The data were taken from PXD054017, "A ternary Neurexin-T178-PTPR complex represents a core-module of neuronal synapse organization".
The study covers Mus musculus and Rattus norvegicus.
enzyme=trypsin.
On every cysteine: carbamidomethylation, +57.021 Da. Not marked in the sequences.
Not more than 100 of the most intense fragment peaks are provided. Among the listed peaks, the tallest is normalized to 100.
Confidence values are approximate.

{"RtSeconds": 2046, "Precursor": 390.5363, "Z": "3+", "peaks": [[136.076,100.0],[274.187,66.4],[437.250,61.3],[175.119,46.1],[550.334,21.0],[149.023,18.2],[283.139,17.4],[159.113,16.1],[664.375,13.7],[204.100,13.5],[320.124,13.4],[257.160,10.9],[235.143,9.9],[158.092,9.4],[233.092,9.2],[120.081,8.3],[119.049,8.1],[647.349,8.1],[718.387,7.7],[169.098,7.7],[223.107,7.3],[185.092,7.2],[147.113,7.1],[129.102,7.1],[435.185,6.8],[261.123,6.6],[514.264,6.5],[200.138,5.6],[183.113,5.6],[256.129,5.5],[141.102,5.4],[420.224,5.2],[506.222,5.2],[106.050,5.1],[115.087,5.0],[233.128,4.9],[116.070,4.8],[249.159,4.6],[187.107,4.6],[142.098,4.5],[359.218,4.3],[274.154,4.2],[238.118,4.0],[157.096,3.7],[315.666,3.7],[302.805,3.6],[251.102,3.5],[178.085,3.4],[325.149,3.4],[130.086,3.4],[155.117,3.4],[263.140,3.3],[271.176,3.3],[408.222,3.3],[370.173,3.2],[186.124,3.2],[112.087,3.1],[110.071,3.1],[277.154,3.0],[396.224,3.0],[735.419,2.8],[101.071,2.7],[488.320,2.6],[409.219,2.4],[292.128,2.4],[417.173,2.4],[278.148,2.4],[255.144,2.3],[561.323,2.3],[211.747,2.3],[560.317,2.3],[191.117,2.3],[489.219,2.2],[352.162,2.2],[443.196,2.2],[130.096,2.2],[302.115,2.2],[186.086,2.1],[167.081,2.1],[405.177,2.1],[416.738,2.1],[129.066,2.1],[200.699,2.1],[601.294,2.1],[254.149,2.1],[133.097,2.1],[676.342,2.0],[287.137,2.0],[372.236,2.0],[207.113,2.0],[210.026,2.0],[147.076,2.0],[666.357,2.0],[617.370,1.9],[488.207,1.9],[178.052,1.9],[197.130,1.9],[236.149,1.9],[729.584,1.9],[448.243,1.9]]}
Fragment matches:
  175.119 y1
  274.187 y2
  437.250 y3
  550.334 y4
  664.375 y5
  735.419 y6
  416.738 y7++
  251.102 b2
  435.185 b4
  506.222 b5
  158.092 y1-NH3
  257.160 y2-NH3
  420.224 y3-NH3
  647.349 y5-NH3
  718.387 y6-NH3
  408.222 y7-NH3++
  233.092 b2-H2O
  320.124 b3-H2O
  417.173 b4-H2O
  488.207 b5-H2O
  223.107 a2
  141.102 int(PA-CO)
  157.096 int(SP-CO)
  167.081 int(SP-H2O)
  169.098 int(PA)
  185.092 int(SP)
  186.086 int(AN)
  235.143 int(YV-CO)
  238.118 int(SPA-H2O)
  249.159 int(LY-CO)
  256.129 int(SPA)
  263.140 int(YV)
  277.154 int(LY)
  283.139 int(PAN)
  370.173 int(SPAN)
  396.224 int(PANL)
  112.087 imm R-NH3
  136.076 imm Y
Candidate: YSSPANLYVR (very strong, 99%)
Modified residues: none
Explained intensity: 67%
Bonds covered: 8 of 9